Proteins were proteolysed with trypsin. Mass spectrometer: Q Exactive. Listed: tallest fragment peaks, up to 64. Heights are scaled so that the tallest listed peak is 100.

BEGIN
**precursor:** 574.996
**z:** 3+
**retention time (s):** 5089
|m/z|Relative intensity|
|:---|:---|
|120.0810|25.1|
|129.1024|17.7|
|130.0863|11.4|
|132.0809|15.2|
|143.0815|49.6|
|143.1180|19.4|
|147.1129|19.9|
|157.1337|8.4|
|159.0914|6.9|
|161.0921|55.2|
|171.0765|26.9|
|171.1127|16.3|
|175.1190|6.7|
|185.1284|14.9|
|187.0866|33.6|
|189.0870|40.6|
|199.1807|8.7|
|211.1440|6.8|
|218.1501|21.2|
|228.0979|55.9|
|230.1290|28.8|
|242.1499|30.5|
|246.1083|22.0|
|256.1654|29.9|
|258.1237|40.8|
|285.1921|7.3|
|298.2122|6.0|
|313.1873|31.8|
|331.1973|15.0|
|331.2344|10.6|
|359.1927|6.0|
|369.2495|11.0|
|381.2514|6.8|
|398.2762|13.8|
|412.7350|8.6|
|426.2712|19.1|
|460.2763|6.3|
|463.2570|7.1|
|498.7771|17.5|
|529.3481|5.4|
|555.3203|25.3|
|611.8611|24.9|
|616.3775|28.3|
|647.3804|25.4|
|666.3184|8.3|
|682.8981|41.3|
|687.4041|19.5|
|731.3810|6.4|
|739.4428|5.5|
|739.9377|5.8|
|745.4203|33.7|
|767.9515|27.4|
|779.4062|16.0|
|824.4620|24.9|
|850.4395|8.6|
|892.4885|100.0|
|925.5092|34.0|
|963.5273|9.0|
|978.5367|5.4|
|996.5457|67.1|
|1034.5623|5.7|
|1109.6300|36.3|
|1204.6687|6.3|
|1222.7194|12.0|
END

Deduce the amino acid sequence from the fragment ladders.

Precursor: m/z 574.996; charge: 3+; neutral mass: 1721.966 Da.

Reading from the C-terminal end, the y series starts at water plus a proton (19.018):
y1 147.1129: +128.0951 = K
y2 218.1501: +71.0372 = A
y3 331.2344: +113.0843 = L/I
y4 460.2763: +129.0419 = E
y6 687.4041: +227.1278 = possibly A + R, or L/I + N, or Q + V (order not shown)
y7 824.4620: +137.0579 = H
y8 925.5092: +101.0472 = T
y9 996.5457: +71.0365 = A
y10 1109.6300: +113.0843 = L/I
y11 1222.7194: +113.0894 = L/I
Difference between MH+ and the last y ion: 500.25 = residues left unassigned

With a proton (1.007) as the starting point, the b ladder from the N-terminus reads:
b2 189.0870: +188.0797 = possibly G + M, or S + T (order not shown)
b3 246.1083: +57.0213 = G
b4 359.1927: +113.0844 = L/I

From b 359.1927, y 1222.7194 and the neutral mass: 142.07 = a gap consistent with A + A

That gives <gap 188.0797>GL<gap 142.07>LLATH<gap 227.1278>ELAK; these steps do not settle the rest. L = Leu or Ile.

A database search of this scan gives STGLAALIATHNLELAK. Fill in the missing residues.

- ST: calculated 188.080, observed 188.0797
- AA: calculated 142.074, observed 142.07
- NL: calculated 227.127, observed 227.1278
Calculated mass 1721.968 Da; observed 1721.966 Da.

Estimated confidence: 0.99
Assigned peaks:
129.1024  y1-H2O+
130.0863  y1-NH3+
143.0815  AA internal
143.1180  GL-CO internal
147.1129  y1+
157.1337  LA-CO internal
161.0921  a2+
171.0765  b2-H2O+
171.1127  GL internal
185.1284  LA internal
189.0870  b2+
218.1501  y2+
228.0979  b3-H2O+
242.1499  GLA internal
246.1083  b3+
256.1654  LAA internal
298.2122  ALI internal
313.1873  GLAA internal
331.1973  a4+
331.2344  y3+
359.1927  b4+
369.2495  LAAL internal
412.7350  y7++
460.2763  y4+
463.2570  y8++
498.7771  y9++
555.3203  y10++
611.8611  y11++
647.3804  y12++
682.8981  y13++
687.4041  y6+
739.4428  y14++
739.9377  y14++ isotope
767.9515  y15++
824.4620  y7+
925.5092  y8+
978.5367  y9-H2O+
996.5457  y9+
1109.6300  y10+
1222.7194  y11+
Further peaks fit a co-eluting peptide: AWFESLQLR [z=2] - y1+ 175.1190, b2+ 258.1237, y4+ 529.3481, y5+ 616.3775, y6+ 745.4203, y7+ 892.4885